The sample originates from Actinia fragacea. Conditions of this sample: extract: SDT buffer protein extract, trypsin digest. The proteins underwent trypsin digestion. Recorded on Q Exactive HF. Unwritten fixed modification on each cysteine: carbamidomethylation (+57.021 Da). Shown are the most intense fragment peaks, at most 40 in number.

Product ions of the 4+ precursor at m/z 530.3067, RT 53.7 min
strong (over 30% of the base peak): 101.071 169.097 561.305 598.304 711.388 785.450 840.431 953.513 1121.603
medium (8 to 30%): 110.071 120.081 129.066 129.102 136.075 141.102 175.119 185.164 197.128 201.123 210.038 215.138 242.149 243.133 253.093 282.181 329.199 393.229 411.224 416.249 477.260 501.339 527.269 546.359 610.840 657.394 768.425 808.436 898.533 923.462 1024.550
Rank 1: KISSIQQIVPALELANTHR (99%)
Modifications: none
Chemical formula: C93H160N28O28
Protein match: 60 kDa heat shock protein, mitochondrial-like (LOC116296731, A0A6P8HZE9)
Stretches of unproven order: K1-S4, I5-Q6, N16-H18
Matched peaks: 101.071 (imm(Q)), 110.071 (imm(H)), 141.102 (internal-PA-CO), 169.097 (internal-PA), 175.119 (y1), 197.128 (internal-VP), 201.123 (internal-IS), 215.138 (internal-LE-CO), 242.149 (internal-IQ), 243.133 (internal-LE), 282.181 (internal-PAL), 329.199 (b6++), 393.229 (b7++), 411.224 (internal-PALE), 416.249 (b4), 477.260 (y8++), 527.269 (y4), 561.305 (y10++), 598.304 (y5), 610.840 (y11++), 657.394 (b6), 711.388 (y6), 768.425 (b7-NH3), 785.450 (b7), 840.431 (y7), 898.533 (b8), 953.513 (y8), 1024.550 (y9), 1121.603 (y10)